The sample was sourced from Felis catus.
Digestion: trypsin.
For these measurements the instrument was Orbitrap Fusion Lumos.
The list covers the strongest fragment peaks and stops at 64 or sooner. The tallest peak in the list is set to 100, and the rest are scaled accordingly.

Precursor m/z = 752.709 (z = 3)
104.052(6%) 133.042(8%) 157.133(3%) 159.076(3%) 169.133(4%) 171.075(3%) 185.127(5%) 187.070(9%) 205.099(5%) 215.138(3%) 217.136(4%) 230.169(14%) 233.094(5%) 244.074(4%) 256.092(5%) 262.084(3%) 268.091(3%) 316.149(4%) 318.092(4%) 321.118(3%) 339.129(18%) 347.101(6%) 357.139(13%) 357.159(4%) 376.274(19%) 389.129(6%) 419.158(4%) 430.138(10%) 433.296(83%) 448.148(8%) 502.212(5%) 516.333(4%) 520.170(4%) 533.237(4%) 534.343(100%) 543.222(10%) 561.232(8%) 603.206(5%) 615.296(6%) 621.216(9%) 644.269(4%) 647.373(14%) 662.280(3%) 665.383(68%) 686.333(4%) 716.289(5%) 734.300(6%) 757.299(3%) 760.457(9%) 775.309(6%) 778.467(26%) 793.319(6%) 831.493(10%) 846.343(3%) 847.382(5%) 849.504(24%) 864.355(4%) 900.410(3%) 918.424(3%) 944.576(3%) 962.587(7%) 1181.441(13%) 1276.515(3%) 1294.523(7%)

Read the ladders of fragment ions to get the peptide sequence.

Precursor record: m/z 752.709 | charge 3+ | neutral mass 2255.105 Da.

y ions, from the C-terminus, starting at water plus a proton (19.018):
y1 376.274: +357.256 = K(+229.16)
y2 433.296: +57.022 = G
y3 534.343: +101.047 = T
y4 665.383: +131.040 = M
y5 778.467: +113.084 = L/I
y6 849.504: +71.037 = A
y7 962.587: +113.083 = L/I
From the final y ion to the full peptide (MH+): 1293.53 = an unread stretch

Start at 1.007 (a proton) and follow the b series from the N-terminus:
b? 187.070: +186.063 = a gap (could be W, or A + D, or E + G, in either order)
b? 347.101: +160.031 = C(+57.02)
b? 448.148: +101.047 = T
b? 561.232: +113.084 = L/I
b? 662.280: +101.048 = T
b? 793.319: +131.039 = M
b? 864.355: +71.036 = A
b? 1181.441: +317.086 = an unread stretch
b? 1294.523: +113.082 = L/I

Partial sequence: {186.063}C[Carbamidomethyl]TLTMA{317.086}LLALMTGK[TMT6plex]. Each L may be isoleucine.

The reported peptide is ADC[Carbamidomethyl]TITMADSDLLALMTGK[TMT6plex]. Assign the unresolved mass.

AD weighs 186.064, for the gap of 186.063.
DSD weighs 317.086, for the gap of 317.086.
Total: 2255.105 Da calculated, 2255.105 Da from the precursor.

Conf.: 99%
Assignments:
104.052  immonium M
133.042  immonium C(cam)
157.133  internal LA-CO
159.076  a2
185.127  internal LA
187.070  b2
205.099  internal TM-CO
215.138  internal TI
230.169  intact tag
233.094  internal TM
244.074  internal C[Carbamidomethyl]T-H2O
262.084  internal C[Carbamidomethyl]T
316.149  internal SDL
318.092  internal DSD
347.101  b3
376.274  y1
389.129  internal ADSD
419.158  internal TMAD
430.138  b4-H2O
433.296  y2
448.148  b4
516.333  y3-H2O
533.237  a5
534.343  y3
543.222  b5-H2O
561.232  b5
644.269  b6-H2O
647.373  y4-H2O
662.280  b6
665.383  y4
760.457  y5-H2O
775.309  b7-H2O
778.467  y5
793.319  b7
831.493  y6-H2O
846.343  b8-H2O
849.504  y6
864.355  b8
944.576  y7-H2O
962.587  y7
1181.441  b11
1276.515  b12-H2O
1294.523  b12